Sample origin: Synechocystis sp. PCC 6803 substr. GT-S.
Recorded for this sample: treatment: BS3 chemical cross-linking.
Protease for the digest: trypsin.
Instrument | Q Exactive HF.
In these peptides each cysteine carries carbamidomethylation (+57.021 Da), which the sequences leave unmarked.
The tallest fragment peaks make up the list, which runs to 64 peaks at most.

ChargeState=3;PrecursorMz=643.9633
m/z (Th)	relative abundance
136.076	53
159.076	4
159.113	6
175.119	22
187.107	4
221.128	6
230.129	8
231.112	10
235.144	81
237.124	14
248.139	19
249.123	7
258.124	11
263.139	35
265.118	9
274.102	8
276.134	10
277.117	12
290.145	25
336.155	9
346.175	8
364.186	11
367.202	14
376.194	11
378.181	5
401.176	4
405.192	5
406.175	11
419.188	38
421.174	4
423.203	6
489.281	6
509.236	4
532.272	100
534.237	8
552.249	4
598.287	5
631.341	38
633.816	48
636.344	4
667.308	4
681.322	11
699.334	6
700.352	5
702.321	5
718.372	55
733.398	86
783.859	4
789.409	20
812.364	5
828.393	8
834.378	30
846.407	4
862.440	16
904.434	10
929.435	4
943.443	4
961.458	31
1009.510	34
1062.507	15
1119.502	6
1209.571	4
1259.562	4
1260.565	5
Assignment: unidentified
Neutral mass: 1928.868 Da